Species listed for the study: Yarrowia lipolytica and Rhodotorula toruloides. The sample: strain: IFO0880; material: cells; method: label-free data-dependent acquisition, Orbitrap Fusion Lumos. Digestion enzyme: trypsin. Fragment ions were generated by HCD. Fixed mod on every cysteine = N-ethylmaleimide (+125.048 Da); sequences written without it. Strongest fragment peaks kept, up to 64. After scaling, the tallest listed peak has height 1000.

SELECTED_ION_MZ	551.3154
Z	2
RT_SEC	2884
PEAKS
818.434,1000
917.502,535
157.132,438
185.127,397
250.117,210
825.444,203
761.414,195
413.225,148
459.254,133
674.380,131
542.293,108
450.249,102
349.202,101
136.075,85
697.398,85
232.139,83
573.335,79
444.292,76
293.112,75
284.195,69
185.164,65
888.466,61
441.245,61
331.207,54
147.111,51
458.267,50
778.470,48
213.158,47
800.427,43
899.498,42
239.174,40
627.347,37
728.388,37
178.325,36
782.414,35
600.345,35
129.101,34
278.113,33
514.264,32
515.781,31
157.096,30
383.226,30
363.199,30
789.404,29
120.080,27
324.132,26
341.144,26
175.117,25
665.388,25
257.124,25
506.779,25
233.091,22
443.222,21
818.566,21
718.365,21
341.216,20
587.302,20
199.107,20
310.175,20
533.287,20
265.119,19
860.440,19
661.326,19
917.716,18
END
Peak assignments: 818.434 y8, 917.502 y9, 157.132 a2, 185.127 b2, 761.414 y7, 459.254 y9++, 674.380 y6, 450.249 y9-H2O++, 232.139 y2, 573.335 y5, 444.292 y4, 284.195 b3, 185.164 LV-CO internal, 331.207 y3, 213.158 LV internal, 800.427 y8-H2O, 899.498 y9-H2O, 129.101 VG-CO internal, 157.096 VG internal, 175.117 y1, 341.216 b4
Sequence: ALVGSTELVGR, probability 99%
Modifications: none; Monoisotopic mass: 1100.6190 Da; Share of listed intensity explained: 63%; Cleavages seen: 9 of 10; Neutral mass: 1100.616 Da; Order not fixed by the main ion series: A1-L2